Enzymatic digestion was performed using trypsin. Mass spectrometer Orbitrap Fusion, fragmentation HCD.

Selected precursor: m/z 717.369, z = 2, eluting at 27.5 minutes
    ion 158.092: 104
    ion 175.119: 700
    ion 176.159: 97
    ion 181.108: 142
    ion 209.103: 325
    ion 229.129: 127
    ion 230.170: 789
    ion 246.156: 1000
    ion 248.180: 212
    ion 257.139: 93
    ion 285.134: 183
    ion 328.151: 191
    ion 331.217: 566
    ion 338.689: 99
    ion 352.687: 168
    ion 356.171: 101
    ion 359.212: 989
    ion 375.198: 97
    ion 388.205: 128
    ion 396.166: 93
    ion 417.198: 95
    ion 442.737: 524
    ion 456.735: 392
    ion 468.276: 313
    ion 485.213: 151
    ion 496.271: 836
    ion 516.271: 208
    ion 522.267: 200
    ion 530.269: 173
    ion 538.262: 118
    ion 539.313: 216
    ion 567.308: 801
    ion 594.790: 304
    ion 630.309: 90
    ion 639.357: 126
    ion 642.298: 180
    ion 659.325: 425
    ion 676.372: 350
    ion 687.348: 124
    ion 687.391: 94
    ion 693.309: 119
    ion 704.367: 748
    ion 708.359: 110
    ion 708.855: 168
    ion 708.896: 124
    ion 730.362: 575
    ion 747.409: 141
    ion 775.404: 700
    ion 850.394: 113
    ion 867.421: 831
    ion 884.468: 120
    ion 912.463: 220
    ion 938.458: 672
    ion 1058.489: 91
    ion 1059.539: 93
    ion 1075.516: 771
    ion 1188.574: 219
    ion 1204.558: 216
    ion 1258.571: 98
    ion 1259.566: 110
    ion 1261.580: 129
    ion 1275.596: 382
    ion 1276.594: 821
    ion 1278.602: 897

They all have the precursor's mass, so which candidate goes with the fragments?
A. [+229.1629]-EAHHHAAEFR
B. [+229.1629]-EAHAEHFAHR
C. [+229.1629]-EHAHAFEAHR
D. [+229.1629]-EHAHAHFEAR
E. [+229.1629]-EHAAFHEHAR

Option D. Counting the matched b and y ions gives 12 for A, 7 for B, 14 for C, 23 for D and 12 for E.

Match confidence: 90%
Peak annotations:
mz,ion
175.119,y1
246.156,y2
375.198,y3
522.267,y4
659.325,y5
730.362,y6
867.421,y7
938.458,y8
1075.516,y9
538.262,y9^2
359.212,b1
496.271,b2
567.308,b3
704.367,b4
775.404,b5
388.205,b5^2
912.463,b6
456.735,b6^2
1059.539,b7
530.269,b7^2
1188.574,b8
594.790,b8^2
630.309,b9^2
158.092,y1-NH3
229.129,y2-NH3
642.298,y5-NH3
850.394,y7-NH3
1058.489,y9-NH3
331.217,a1
468.276,a2
539.313,a3
676.372,a4
747.409,a5
884.468,a6
708.359,precursor-H2O^2
708.855,precursor-NH3^2
181.108,internal-HA-CO
209.103,internal-HA
257.139,internal-HF-CO
285.134,internal-HF
356.171,internal-AHF
417.198,internal-HAHA
485.213,internal-AHFE
230.170,whole tag